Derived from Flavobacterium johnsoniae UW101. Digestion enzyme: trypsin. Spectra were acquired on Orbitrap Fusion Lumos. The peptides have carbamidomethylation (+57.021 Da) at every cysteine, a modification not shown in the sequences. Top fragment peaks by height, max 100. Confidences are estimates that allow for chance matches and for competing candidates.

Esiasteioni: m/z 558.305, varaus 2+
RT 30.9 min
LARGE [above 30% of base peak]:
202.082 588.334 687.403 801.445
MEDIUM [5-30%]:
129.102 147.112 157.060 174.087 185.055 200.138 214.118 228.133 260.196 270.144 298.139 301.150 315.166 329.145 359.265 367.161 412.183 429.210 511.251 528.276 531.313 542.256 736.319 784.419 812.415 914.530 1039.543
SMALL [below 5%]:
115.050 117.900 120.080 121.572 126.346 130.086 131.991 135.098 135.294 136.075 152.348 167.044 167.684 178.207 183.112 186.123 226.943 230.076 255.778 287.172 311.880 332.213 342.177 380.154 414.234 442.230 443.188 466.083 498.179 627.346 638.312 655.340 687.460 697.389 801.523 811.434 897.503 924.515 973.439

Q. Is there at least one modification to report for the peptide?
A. No modification to report.

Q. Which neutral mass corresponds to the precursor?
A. With 1.00728 as the proton mass, (m/z − 1.00728) × 2 = 1114.595 Da.

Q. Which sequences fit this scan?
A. SNINVGGDVIK
Estimated probability: 99%

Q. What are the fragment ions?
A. internal GG (115.050), y1-H2O+ (129.102), y1-NH3+ (130.086), y1+ (147.112), a2+ (174.087), b2-NH3+ (185.055), internal NV-CO (186.123), internal NI-CO (200.138), b2+ (202.082), internal NV (214.118), internal NI (228.133), internal GGD (230.076), y2+ (260.196), a3+ (287.172), b3-NH3+ (298.139), b3+ (315.166), internal VGGD (329.145), internal NIN (342.177), y3+ (359.265), b4-NH3+ (412.183), b4+ (429.210), b5-NH3+ (511.251), b5+ (528.276), y5+ (531.313), y6+ (588.334), y7+ (687.403), y8-NH3+ (784.419), y8+ (801.445), y9-NH3+ (897.503), y9+ (914.530)

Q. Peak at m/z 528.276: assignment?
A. You are looking at b5+ at m/z 528.276, which corresponds to the first 5 residues (SNINV), charge 1+.

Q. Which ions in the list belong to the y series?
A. y1, y2, y3, y5, y6, y7, y8 and y9.

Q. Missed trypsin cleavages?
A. Zero.

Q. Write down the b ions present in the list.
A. b2, b3, b4 and b5.